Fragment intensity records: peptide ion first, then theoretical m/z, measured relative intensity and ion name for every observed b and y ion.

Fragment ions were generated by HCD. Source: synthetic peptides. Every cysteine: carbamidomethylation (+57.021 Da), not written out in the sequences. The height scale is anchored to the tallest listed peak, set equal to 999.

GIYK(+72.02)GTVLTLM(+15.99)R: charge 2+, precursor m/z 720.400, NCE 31
171.113, 389 (b2)
175.119, 718 (y1)
322.154, 170 (y2)
334.176, 330 (b3)
396.219, 82 (b7++)
435.238, 64 (y3)
536.286, 303 (y4)
635.347, 66 (y10++)
649.370, 301 (y5)
692.361, 158 (b6)
748.439, 175 (y6)
791.430, 49 (b7)
849.486, 80 (y7)
906.508, 999 (y8)
1106.624, 331 (y9)
1269.687, 69 (y10)

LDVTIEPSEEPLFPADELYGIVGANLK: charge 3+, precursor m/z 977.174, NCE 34
147.113, 320 (y1)
229.118, 224 (b2)
260.197, 178 (y2)
374.240, 204 (y3)
429.234, 345 (b4)
445.277, 180 (y4)
502.298, 697 (y5)
524.313, 190 (y10++)
542.318, 90 (b5)
601.367, 704 (y6)
671.361, 141 (b6)
714.451, 185 (y7)
730.393, 102 (y14++)
771.472, 999 (y8)
934.536, 724 (y9)
1047.620, 176 (y10)
1113.531, 161 (b10)
1291.689, 120 (y12)
1323.668, 96 (b12)
1362.726, 92 (y13)
1459.779, 641 (y14)
1470.736, 150 (b13)
1816.984, 102 (y17)

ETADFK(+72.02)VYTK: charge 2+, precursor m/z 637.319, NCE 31
147.113, 648 (y1)
231.098, 272 (b2)
248.160, 725 (y2)
411.224, 999 (y3)
417.162, 38 (b4)
429.242, 187 (y6++)
432.211, 8 (b7++)
486.755, 18 (y7++)
510.292, 711 (y4)
572.798, 5 (y9++)
710.408, 736 (y5)
764.346, 19 (b6)
857.477, 605 (y6)
863.415, 3 (b7)
972.504, 641 (y7)
1043.541, 482 (y8)
1144.589, 28 (y9)

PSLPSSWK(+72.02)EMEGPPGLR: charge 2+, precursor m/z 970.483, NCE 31
175.119, 999 (y1)
185.092, 483 (b2)
288.203, 33 (y2)
298.176, 487 (b3)
345.224, 36 (y3)
395.229, 31 (b4)
442.277, 32 (y4)
482.261, 44 (b5)
493.242, 30 (y9++)
539.330, 288 (y5)
569.293, 171 (b6)
593.300, 87 (y10++)
596.352, 332 (y6)
701.321, 175 (b12++)
725.394, 370 (y7)
798.374, 87 (b14++)
821.898, 222 (y14++)
856.435, 236 (y8)
878.440, 129 (y15++)
985.477, 314 (y9)
1084.531, 26 (b9)
1185.593, 409 (y10)
1371.673, 82 (y11)
1401.635, 51 (b12)
1545.737, 46 (y13)
1642.789, 263 (y14)